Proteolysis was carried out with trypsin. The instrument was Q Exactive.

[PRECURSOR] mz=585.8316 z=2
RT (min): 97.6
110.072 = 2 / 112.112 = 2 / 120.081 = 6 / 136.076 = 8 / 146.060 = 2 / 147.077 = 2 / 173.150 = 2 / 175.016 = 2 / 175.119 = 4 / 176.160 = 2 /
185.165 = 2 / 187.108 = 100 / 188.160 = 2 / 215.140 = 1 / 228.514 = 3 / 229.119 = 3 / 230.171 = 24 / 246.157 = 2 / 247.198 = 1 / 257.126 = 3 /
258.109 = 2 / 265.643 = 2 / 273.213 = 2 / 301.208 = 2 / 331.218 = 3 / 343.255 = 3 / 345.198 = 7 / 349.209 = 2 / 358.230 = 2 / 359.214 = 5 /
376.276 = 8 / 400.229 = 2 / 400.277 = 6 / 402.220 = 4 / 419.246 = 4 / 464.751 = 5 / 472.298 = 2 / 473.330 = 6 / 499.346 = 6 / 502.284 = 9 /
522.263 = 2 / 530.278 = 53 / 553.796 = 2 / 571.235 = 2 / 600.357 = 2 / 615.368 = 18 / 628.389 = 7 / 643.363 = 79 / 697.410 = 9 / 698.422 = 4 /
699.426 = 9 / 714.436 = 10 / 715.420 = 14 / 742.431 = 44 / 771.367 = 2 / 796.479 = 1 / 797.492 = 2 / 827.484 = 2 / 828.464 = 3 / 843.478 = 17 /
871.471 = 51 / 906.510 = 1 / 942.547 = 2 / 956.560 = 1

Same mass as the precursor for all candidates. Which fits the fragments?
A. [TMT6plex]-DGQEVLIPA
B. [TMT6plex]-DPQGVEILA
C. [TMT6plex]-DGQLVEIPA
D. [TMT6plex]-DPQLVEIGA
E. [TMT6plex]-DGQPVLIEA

C, that is, [TMT6plex]-DGQLVEIPA. Matched b and y ions by option: 5 for A, 1 for B, 7 for C, 2 for D and 3 for E.

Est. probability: 99%
Explained peaks: y2 = 187.108, b1 = 345.198, b2 = 402.220, b3 = 530.278, b4 = 643.363, b5 = 742.431, b6 = 871.471, a3 = 502.284, a4 = 615.368, a5 = 714.436, a6 = 843.478, int VE = 229.119, tag ion = 230.171